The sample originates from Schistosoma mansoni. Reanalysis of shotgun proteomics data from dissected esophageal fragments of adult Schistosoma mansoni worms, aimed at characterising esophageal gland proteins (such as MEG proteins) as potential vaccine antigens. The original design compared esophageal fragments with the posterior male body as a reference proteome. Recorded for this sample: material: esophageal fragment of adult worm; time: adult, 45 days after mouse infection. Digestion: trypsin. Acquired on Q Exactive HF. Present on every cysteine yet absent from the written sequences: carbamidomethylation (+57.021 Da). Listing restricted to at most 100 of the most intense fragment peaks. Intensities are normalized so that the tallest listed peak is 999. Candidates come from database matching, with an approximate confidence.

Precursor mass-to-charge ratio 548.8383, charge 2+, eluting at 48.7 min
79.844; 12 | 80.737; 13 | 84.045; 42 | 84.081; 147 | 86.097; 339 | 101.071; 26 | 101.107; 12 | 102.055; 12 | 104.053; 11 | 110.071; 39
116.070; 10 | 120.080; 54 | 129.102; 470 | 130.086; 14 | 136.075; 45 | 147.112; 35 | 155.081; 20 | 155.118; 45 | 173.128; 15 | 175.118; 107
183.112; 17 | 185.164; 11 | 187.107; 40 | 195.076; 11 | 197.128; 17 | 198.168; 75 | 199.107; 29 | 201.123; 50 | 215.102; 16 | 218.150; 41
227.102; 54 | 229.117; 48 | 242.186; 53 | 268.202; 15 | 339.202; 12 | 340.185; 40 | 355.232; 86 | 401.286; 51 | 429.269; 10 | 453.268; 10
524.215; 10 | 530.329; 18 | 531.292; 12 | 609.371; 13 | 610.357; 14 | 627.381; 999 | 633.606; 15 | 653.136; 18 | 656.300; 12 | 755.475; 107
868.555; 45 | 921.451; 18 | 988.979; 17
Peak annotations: y1+ +R (175.118) | y3+ +LL (401.286) | y4+ +E (530.329) | y5+ +P (627.381) | y6+ +K (755.475) | y7+ +L (868.555) | b2+ +LD (229.117) | y5-H2O+ (609.371) | y5-NH3+ (610.357) | b4-NH3+ (453.268) | b6-NH3++ (340.185) | a2+ (201.123) | internal PE-CO (199.107) | internal PE (227.102) | internal LK (242.186) | imm. E-H2O (84.045) | imm. K-NH3 (84.081) | imm. L/I (86.097) | imm. K (101.107) | imm. E (102.055)
Assignment: LDLKPELLR
Match confidence: 0.99
Modifications: none
Monoisotopic mass: 1095.6652 Da
Cleavages seen: 6 of 8
Protein's organism: Schistosoma mansoni
Neutral mass: 1095.662 Da
Order taken from the database: L1-D2